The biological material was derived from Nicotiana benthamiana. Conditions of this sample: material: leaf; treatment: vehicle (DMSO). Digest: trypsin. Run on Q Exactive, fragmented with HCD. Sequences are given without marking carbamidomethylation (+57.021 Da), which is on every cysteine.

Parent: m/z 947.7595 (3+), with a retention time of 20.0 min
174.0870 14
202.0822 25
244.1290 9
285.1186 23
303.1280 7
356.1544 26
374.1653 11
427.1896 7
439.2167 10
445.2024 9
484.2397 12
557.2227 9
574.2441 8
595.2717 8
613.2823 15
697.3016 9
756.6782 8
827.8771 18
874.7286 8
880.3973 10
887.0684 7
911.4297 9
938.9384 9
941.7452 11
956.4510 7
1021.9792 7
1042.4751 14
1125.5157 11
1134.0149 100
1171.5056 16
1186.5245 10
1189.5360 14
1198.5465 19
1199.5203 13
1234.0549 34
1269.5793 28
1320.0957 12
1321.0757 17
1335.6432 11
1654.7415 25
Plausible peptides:
  DSTAAEPEEKEPEEKEMTLEEYEK, probability 0.99
Mass error: +4.7 ppm
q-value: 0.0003
What each peak is:
174.0870 14 n/a
202.0822 25 n/a
244.1290 9 TAA internal
285.1186 23 n/a
303.1280 7 n/a
356.1544 26 n/a
374.1653 11 n/a
427.1896 7 n/a
439.2167 10 y(3)
445.2024 9 n/a
484.2397 12 PEEK internal
557.2227 9 b(6)-H2O
574.2441 8 n/a
595.2717 8 n/a
613.2823 15 PEEKE internal
697.3016 9 y(5)
756.6782 8 n/a
827.8771 18 y(13) 2+
874.7286 8 n/a
880.3973 10 y(22) 3+
887.0684 7 n/a
911.4297 9 y(7)
938.9384 9 n/a
941.7452 11 parent-H2O 3+
956.4510 7 y(15) 2+
1021.9792 7 n/a
1042.4751 14 y(8)
1125.5157 11 n/a
1134.0149 100 y(18) 2+
1171.5056 16 y(9)
1186.5245 10 n/a
1189.5360 14 y(19)-H2O 2+
1198.5465 19 y(19) 2+
1199.5203 13 n/a
1234.0549 34 y(20) 2+
1269.5793 28 y(21) 2+
1320.0957 12 y(22) 2+
1321.0757 17 n/a
1335.6432 11 n/a
1654.7415 25 y(13)